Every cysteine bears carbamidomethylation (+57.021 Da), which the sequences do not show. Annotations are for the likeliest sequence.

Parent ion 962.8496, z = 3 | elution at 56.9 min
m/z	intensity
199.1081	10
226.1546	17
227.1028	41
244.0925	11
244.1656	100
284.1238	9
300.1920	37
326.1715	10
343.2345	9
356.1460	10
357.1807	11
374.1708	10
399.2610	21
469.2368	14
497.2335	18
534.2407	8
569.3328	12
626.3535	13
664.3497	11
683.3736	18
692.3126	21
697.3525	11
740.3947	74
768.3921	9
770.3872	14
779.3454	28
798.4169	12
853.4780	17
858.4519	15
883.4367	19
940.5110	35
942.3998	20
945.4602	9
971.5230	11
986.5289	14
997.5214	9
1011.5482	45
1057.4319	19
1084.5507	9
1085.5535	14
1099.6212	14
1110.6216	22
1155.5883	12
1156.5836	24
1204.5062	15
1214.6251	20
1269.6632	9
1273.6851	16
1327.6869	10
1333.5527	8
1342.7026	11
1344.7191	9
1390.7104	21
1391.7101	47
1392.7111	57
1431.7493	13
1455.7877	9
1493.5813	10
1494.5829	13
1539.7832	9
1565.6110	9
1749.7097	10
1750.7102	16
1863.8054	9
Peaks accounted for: int PE-28 199.1081, b2 226.1546, int PE 227.1028, int DQ 244.0925, y2 244.1656, int GPE 284.1238, int PEV 326.1715, y3 343.2345, y5 569.3328, y6 626.3535, y14-17^2 664.3497, y7 683.3736, y8 740.3947, y9 853.4780, y10 940.5110, b9 986.5289, y11 1011.5482, b10 1099.6212, y12 1110.6216, y13 1273.6851, y14-17 1327.6869, b12 1342.7026, y14 1344.7191, y15 1431.7493, b13 1455.7877
Best match: KPPIYSATQIDQLSAYVASLGGGPEVPK (high, 99%)
Monoisotopic mass: 2885.5175 Da | Precursor error: +3.3 ppm | Bonds covered: 17 of 27 | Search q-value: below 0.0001 | Protein match: Cytochrome bc1 complex cytochrome c subunit (qcrC, Q0RFJ2) | Residues: 150-177 | Order not fixed by the main ion series: K1-P2, P3-Q9, D11-Q12, P24-E25, P27-K28

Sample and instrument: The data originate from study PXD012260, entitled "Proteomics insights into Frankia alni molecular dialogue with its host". In terms of species, the sample is from Frankia alni ACN14a. Experimental condition: strain: ACN14a. Peptides were generated by digestion with trypsin. The mass spectrometer was Q Exactive.